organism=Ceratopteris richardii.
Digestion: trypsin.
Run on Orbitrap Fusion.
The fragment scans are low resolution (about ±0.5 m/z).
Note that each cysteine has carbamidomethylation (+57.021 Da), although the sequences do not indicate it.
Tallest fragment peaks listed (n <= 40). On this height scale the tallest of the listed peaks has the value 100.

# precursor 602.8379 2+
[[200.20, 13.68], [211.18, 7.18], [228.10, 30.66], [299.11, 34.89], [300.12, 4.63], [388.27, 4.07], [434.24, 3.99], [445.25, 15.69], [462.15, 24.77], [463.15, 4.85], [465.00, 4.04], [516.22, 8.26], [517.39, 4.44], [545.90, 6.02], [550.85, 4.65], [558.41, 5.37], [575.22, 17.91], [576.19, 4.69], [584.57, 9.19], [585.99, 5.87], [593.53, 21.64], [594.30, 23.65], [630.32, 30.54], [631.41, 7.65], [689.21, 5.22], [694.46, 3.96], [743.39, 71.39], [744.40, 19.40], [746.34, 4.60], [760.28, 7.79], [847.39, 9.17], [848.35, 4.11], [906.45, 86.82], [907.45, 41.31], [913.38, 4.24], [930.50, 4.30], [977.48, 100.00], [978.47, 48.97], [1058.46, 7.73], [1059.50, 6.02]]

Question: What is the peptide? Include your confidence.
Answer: NLAYINAGLQK, 99%

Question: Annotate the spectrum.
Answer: 977.48 -> y9; 906.45 -> y8; 743.39 -> y7; 978.47 -> y9 iso1; 907.45 -> y8 iso1; 299.11 -> b3; 228.10 -> b2; 630.32 -> y6; 462.15 -> b4; 593.53 -> precursor-H2O^2; 744.40 -> y7 iso1; 575.22 -> b5; 445.25 -> y4; 200.20 -> a2; 516.22 -> y5; 760.28 -> b7; 1058.46 -> b10; 631.41 -> y6 iso1; 211.18 -> b2-NH3; 545.90 -> y10^2; 1059.50 -> b10 iso1; 689.21 -> b6; 463.15 -> b4 iso1; 576.19 -> b5 iso1; 930.50 -> b9; 913.38 -> b9-NH3; 388.27 -> y3; 434.24 -> a4